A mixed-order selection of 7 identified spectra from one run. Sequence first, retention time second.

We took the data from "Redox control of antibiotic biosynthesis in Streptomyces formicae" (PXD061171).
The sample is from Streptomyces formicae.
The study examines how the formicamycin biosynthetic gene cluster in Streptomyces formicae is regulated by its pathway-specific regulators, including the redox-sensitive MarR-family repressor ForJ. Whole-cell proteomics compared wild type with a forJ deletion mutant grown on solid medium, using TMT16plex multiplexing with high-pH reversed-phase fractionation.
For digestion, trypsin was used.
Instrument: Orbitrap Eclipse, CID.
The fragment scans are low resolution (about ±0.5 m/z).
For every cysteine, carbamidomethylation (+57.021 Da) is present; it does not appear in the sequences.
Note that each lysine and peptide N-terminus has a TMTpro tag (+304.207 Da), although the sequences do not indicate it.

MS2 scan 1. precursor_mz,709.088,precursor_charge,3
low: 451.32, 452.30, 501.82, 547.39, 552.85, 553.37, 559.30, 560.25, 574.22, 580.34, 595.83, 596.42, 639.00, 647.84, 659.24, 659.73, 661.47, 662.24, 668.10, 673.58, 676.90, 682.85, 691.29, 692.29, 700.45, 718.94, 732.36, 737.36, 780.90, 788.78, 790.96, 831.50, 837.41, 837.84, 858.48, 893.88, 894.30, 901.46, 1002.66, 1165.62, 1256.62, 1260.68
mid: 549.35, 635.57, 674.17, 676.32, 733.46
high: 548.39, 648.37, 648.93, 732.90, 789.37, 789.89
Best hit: VNGVNLTYEGLIPK
Confidence in the match: very strong
Close rivals: none
Peak identities:
y1 451.32
a3 547.39
y2 548.39
y2 13C 549.35
y7-H2O(2+) 553.37
b9-H2O(2+) 639.00
b9(2+) 647.84
y3 661.47
b10(2+) 676.32
b11(2+) 732.90
b12(2+) 789.37
b8 1165.62
Retention time: 87.2 min

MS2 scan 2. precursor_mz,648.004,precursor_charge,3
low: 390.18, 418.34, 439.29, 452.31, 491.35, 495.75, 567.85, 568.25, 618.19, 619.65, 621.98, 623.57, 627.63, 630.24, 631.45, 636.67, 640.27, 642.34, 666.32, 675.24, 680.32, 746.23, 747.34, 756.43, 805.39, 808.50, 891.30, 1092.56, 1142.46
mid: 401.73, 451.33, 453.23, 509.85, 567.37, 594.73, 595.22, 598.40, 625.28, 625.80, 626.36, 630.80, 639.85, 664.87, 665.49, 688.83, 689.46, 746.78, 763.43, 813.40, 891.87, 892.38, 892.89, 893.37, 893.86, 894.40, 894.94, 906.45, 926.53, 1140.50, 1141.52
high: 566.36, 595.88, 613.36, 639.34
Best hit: LFGGECGDHVDK
Confidence in the match: very strong
Close rivals: none
Peak identities:
y4(2+) 401.73
b1 418.34
y1 451.33
y1 13C 452.31
y2 566.36
y2 13C 567.37
y7(2+) 567.85
b9(2+) 639.34
parent-H2O(3+) 642.34
y3 665.49
y3 13C 666.32
b10(2+) 688.83
b11(2+) 746.78
b5 808.50
b8 1140.50
b8 13C 1141.52
Retention time: 63.9 min

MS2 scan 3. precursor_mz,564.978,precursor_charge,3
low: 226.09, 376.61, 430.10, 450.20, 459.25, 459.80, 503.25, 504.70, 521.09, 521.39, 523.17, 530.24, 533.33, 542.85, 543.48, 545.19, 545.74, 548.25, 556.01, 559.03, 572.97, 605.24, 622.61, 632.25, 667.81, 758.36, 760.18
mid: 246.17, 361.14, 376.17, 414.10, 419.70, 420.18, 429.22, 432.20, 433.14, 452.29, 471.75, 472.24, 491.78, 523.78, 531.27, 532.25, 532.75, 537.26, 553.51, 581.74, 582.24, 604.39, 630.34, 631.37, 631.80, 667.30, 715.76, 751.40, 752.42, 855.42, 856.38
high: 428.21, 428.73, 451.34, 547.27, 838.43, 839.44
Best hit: DLAFSPQVVADAR
Confidence in the match: very strong
Close rivals: none
Peak identities:
y2 246.17
y3 361.14
b1 420.18
y8(2+) 428.21
y4 432.20
b6-H2O(2+) 459.25
y9(2+) 471.75
y5 531.27
b7(2+) 532.75
b2 533.33
y10(2+) 545.19
parent-H2O(3+) 559.03
b8-H2O(2+) 572.97
b8(2+) 581.74
b3 604.39
b3 13C 605.24
y6 630.34
b9(2+) 631.37
b4 751.40
y7 758.36
b12(2+) 760.18
b5 838.43
y8 855.42
y8 13C 856.38
Retention time: 75.1 min

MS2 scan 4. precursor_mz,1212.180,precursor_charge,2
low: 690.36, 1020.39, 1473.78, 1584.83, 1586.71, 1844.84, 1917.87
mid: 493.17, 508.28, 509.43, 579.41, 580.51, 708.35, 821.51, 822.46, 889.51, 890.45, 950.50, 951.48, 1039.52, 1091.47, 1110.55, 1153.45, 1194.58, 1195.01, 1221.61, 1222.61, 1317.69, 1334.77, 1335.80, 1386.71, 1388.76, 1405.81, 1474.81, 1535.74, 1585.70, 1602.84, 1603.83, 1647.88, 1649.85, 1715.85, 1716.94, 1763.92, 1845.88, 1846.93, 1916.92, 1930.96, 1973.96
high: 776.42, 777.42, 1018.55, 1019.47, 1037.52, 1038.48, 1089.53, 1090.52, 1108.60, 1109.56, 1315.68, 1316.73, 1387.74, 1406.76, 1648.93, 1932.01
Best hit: TSPADLEALLASEIEAGK
Confidence in the match: very strong
Close rivals: none
Peak identities:
b2 493.17
y2 508.28
y2 13C 509.43
y3 579.41
y3 13C 580.51
y4-H2O 690.36
y4 708.35
b5 776.42
b5 13C 777.42
y5 821.51
y5 13C 822.46
b6 889.51
y6 950.50
y6 13C 951.48
b7 1018.55
y7 1037.52
b8 1089.53
b8 13C 1090.52
y8 1108.60
y9 1221.61
b10 1315.68
y10 1334.77
b11 1386.71
y11 1405.81
b12 1473.78
b13-H2O 1584.83
b13 1602.84
y13 1647.88
b14 1715.85
b15 1844.84
y16 1930.96
Retention time: 101.5 min

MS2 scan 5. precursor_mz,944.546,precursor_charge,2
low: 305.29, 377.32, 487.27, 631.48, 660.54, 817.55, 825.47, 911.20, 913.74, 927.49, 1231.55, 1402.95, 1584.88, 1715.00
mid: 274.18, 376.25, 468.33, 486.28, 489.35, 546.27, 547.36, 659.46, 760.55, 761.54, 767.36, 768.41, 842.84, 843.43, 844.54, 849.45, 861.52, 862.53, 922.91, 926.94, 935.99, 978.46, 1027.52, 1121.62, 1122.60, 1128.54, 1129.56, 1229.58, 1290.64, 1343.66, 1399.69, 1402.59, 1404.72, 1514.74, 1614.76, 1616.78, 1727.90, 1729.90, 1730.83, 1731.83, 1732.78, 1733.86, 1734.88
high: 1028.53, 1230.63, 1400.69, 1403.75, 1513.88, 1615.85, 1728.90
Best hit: ALGLTTPYPALPDVR
Confidence in the match: very strong
Close rivals: none
Peak identities:
y2 274.18
b1 376.25
b1 13C 377.32
y4-H2O 468.33
y4 486.28
y4 13C 487.27
b2 489.35
b3 546.27
a4 631.48
b4 659.46
b4 13C 660.54
b5 760.55
y7 767.36
b6-H2O 843.43
b6-H2O 13C 844.54
b6 861.52
y9 1027.52
b8 1121.62
y10 1128.54
y11 1229.58
y13 1399.69
b11 1402.95
b13 1614.76
Retention time: 85.5 min

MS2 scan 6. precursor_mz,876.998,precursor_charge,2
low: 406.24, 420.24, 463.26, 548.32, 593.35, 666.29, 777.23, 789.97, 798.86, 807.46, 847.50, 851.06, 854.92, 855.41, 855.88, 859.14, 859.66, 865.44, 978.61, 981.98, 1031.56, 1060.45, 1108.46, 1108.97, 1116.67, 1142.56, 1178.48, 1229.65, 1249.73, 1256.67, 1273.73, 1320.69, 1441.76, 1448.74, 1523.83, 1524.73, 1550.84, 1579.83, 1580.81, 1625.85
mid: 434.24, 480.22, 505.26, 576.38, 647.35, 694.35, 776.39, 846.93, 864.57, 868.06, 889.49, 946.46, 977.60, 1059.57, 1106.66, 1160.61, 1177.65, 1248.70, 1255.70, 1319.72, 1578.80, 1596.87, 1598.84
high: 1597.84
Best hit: EAAAELGITLPAHR
Confidence in the match: very strong
Close rivals: none
Peak identities:
a1 406.24
b1 434.24
y4-NH3 463.26
y4 480.22
b2 505.26
a3 548.32
b3 576.38
y5 593.35
b4 647.35
y6 694.35
b5 776.39
b5 13C 777.23
y7 807.46
y8-NH3 847.50
y8 864.57
y8 13C 865.44
parent-H2O(2+) 868.06
b6 889.49
b7 946.46
y9 977.60
y9 13C 978.61
b8 1059.57
b8 13C 1060.45
y10 1106.66
b9-H2O 1142.56
b9 1160.61
y11 1177.65
y11 13C 1178.48
y12 1248.70
y12 13C 1249.73
b10-H2O 1255.70
b10-H2O 13C 1256.67
b10 1273.73
y13 1319.72
y13 13C 1320.69
b12 1441.76
a13 1550.84
b13 1578.80
b13 13C 1579.83
Retention time: 68.1 min

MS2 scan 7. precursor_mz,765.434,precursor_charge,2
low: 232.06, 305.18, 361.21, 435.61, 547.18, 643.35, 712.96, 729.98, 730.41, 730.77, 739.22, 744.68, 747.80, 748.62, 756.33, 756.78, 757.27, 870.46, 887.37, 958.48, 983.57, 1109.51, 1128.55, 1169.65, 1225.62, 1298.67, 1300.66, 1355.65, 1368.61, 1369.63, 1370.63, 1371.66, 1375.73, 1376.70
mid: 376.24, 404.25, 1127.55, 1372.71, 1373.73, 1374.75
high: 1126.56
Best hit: VPAANLLGEEGR
Confidence in the match: very strong
Close rivals: none
Peak identities:
y2 232.06
y3 361.21
a1 376.24
b1 404.25
y5 547.18
b6 870.46
y9 958.48
b7 983.57
y11 1126.56
y11 13C 1127.55
b9 1169.65
b10 1298.67
Retention time: 69.9 min